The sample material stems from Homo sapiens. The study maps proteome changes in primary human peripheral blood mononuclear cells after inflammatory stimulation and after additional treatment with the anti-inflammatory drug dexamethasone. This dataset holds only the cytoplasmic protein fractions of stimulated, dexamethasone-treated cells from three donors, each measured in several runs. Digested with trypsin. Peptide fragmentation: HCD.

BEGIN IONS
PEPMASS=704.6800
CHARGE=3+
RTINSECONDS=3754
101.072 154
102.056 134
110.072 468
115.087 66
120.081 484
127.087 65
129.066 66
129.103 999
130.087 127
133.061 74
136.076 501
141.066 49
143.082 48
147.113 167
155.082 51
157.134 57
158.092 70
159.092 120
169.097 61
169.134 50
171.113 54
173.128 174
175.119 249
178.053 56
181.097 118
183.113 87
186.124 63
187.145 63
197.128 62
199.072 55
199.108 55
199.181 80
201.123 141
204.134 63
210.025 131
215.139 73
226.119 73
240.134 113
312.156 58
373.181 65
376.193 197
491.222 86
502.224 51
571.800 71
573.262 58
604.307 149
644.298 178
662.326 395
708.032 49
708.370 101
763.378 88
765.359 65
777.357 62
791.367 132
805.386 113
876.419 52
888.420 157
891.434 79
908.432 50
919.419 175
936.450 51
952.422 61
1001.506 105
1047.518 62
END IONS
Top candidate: RTDEAAFQKLM(ox)SNLDSNR 99%
PTMs: oxidation on M11
Molecular formula: C86H142N28O32S
Calculated mass: 2111.0066 Da
Error: +5.5 ppm
Bonds covered: 13 of 17
Protein's organism: Homo sapiens
Residues the ladder does not order: R1-D3, S12-N13, S16-N17
Peaks accounted for: imm. Q 101.072; imm. E 102.056; imm. F 120.081; y1-NH3 158.092; y1 175.119; b3 373.181; y3 376.193; y4 491.222; b4 502.224; b10-H2O 2+ 571.800; b5 573.262; y5 604.307; b6 644.298; a7 763.378; b7 791.367; y7 805.386; y8-CH4SO 888.420; a8 891.434; b8 919.419; y8 952.422; y9-CH4SO 1001.506; b9 1047.518